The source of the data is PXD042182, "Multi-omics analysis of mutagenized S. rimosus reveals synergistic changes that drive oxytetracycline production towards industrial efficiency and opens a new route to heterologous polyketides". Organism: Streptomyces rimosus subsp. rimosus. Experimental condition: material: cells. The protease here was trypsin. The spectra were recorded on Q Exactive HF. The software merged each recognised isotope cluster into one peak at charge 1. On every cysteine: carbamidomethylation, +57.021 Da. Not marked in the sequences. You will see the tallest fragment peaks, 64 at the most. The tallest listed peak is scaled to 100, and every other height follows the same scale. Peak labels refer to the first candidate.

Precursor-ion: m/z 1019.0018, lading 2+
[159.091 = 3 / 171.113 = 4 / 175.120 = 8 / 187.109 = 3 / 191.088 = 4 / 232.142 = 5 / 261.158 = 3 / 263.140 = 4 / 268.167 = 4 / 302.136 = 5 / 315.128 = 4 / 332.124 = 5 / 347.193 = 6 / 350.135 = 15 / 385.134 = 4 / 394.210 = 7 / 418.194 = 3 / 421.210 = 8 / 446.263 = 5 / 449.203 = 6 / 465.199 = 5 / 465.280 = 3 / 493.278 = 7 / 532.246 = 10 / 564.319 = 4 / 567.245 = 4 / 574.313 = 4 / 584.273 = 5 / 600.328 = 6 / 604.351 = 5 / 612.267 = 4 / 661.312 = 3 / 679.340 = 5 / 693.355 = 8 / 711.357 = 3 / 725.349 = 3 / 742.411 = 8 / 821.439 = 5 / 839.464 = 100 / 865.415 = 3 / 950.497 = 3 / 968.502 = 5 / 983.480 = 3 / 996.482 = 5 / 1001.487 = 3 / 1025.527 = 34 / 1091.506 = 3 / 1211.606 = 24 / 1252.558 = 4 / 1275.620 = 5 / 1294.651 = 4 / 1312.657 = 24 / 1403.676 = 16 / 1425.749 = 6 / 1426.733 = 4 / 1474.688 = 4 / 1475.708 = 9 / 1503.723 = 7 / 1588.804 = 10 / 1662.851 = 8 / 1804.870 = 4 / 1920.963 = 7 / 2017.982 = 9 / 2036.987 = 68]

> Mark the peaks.
ion	m/z
y3	347.19
y4	446.26
y7	742.41
y8	839.46
y9	968.50
y10	1025.53
y11	1211.61
y12	1312.66
y13	1425.75
y14	1588.80
b3	350.14
b4	449.20
b5	612.27
b6	725.35
y9-H2O	950.50
y12-H2O	1294.65
b3-H2O	332.12
a4	421.21
a5	584.27
internal-VA	171.11
internal-VY	263.14
internal-SDV	302.14
internal-PPAQ	394.21
internal-SDVY	465.20
internal-PPAQV	493.28
internal-PPAQVA	564.32
immonium W	159.09

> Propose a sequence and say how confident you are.
FSDVYLTWGEPPAQVAEK
Probability: 99%

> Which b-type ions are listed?
b3, b4, b5 and b6.